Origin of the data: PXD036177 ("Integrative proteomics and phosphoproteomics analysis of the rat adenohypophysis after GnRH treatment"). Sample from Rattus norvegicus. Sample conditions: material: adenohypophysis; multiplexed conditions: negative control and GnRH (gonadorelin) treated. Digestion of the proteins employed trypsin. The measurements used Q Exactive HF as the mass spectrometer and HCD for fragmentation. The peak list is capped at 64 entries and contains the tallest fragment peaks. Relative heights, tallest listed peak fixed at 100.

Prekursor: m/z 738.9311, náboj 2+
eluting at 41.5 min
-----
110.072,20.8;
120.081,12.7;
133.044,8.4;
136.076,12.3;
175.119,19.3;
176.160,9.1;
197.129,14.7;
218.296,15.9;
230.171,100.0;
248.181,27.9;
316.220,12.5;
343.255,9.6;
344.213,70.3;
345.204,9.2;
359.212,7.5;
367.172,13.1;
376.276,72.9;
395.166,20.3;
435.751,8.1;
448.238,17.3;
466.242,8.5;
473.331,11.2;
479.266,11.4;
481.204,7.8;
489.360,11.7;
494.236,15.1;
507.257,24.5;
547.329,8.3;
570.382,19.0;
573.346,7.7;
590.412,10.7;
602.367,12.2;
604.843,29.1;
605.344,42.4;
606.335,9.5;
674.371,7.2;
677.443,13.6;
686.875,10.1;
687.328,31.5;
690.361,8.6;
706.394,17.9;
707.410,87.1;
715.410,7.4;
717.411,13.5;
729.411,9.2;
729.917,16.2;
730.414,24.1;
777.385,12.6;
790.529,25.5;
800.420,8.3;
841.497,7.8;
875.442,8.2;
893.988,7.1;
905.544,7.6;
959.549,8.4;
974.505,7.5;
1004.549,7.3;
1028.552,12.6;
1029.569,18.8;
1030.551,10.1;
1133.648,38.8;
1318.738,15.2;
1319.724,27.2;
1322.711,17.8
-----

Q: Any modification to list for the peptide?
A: Affirmative: a TMT 6/10/11-plex tag on the N-terminus and a TMT 6/10/11-plex tag on K9.

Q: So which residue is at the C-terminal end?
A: K, lysine.

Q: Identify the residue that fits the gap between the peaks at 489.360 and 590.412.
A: Gap 101.052: threonine (T), residue mass 101.048.

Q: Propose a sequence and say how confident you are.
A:
  (tmt)-NPMDLSTIK(tmt), probability 99%

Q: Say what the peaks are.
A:
tag ion 230.171
y1 376.276
b1 344.213
y8 1133.648
b4 687.328
y5 790.529
prec-NH3²⁺ 730.414
prec-H2O²⁺ 729.917
y4 677.443
a1 316.220
y2 489.360
y3 590.412
b5 800.420
y6 905.544

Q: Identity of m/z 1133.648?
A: Ion y8 is the peak at m/z 1133.648: the last 8 residues (PMDLSTIK), charge 1+.

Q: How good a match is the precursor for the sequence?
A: m/z calculated: 738.9284. Resulting error: +3.6 ppm.

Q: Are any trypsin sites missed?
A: The peptide contains none.